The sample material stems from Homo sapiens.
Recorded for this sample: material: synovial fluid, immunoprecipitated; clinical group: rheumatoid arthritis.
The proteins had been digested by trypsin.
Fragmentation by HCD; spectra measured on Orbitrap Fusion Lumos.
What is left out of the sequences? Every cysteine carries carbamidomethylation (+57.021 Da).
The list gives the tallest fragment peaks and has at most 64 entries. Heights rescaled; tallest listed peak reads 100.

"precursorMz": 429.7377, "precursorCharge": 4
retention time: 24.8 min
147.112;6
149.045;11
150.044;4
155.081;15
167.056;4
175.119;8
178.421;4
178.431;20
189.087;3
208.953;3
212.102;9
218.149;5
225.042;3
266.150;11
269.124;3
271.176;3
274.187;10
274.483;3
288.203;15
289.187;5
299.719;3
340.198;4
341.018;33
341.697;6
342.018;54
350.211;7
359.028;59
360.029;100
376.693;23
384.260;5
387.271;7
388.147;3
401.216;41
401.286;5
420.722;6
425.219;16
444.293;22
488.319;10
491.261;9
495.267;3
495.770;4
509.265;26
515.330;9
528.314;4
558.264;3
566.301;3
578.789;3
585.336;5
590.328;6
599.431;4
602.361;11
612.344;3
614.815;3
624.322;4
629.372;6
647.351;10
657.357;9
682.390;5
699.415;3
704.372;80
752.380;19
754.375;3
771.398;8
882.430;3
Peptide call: TRQTHQPPAPNSLIR (near certain)
Error: -0.6 ppm
Bond coverage: 9 of 14
Species: Homo sapiens
Observed mass: 1714.922 Da
Cleavage: one end was not made by the enzyme
Residues the ladder does not order: T1-H5, P8-A9
Fragment annotation:
147.112;6 [none]
149.045;11 [none]
150.044;4 [none]
155.081;15 [none]
167.056;4 [none]
175.119;8 [y1]
178.421;4 [none]
178.431;20 [none]
189.087;3 [none]
208.953;3 [none]
212.102;9 [none]
218.149;5 [none]
225.042;3 [none]
266.150;11 [int(PPA)]
269.124;3 [none]
271.176;3 [y2-NH3]
274.187;10 [none]
274.483;3 [none]
288.203;15 [y2]
289.187;5 [none]
299.719;3 [none]
340.198;4 [none]
341.018;33 [none]
341.697;6 [y6-NH3++]
342.018;54 [none]
350.211;7 [y6++]
359.028;59 [none]
360.029;100 [none]
376.693;23 [b6++]
384.260;5 [y3-NH3]
387.271;7 [none]
388.147;3 [none]
401.216;41 [none]
401.286;5 [y3]
420.722;6 [none]
425.219;16 [b7++]
444.293;22 [none]
488.319;10 [y4]
491.261;9 [none]
495.267;3 [none]
495.770;4 [none]
509.265;26 [b9++]
515.330;9 [none]
528.314;4 [none]
558.264;3 [none]
566.301;3 [none]
578.789;3 [none]
585.336;5 [y5-NH3]
590.328;6 [none]
599.431;4 [none]
602.361;11 [y5]
612.344;3 [none]
614.815;3 [b11++]
624.322;4 [b5]
629.372;6 [none]
647.351;10 [none]
657.357;9 [y12-NH3++]
682.390;5 [y6-NH3]
699.415;3 [y6]
704.372;80 [none]
752.380;19 [b6]
754.375;3 [none]
771.398;8 [none]
882.430;3 [none]